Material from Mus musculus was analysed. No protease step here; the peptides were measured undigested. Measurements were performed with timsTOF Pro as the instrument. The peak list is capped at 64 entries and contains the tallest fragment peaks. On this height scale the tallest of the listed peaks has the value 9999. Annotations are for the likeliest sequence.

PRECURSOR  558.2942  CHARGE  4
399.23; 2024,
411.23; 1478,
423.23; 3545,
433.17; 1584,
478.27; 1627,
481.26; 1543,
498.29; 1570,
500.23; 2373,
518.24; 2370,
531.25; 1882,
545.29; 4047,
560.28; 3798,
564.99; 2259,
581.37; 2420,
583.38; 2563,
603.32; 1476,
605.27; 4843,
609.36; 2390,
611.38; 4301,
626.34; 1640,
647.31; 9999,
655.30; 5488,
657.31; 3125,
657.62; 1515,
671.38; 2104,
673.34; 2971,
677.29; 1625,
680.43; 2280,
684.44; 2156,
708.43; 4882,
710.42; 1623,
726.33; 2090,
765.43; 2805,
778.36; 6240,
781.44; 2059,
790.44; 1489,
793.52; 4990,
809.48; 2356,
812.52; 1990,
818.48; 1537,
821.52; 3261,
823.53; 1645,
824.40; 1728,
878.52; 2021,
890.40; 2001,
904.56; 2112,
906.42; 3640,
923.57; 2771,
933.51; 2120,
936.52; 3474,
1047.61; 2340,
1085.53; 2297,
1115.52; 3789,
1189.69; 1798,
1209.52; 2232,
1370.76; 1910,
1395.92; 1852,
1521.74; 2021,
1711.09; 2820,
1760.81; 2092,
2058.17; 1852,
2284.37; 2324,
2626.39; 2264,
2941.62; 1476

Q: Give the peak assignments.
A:
| m/z | ion |
|---|---|
| 423.23 | y_3 +FRT |
| 560.28 | y_4 +H |
| 778.36 | y_6 +MS |
| 906.42 | y_7 +Q |
| 518.24 | y_8^2 +E |
| 1209.52 | y_10 +SS |
| 605.27 | y_10^2 |
| 673.34 | y_17^3 |
| 611.38 | b_5 |
| 708.43 | b_6 +P |
| 821.52 | b_7 +I |
| 603.32 | b_16^3 |
| 904.56 | b_8-H2O |
| 793.52 | a_7 |
| 498.29 | int(PITVS) |

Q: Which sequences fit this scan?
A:
1. IVLREPITVSSEQMSHFRT (confidence 99%)

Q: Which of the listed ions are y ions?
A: y3, y4, y6, y7, y8, y10 and y17.

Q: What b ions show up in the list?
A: b5, b6, b7 and b16.

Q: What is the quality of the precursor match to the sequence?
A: The deviation from the calculated m/z of 558.2967 is -4.4 ppm.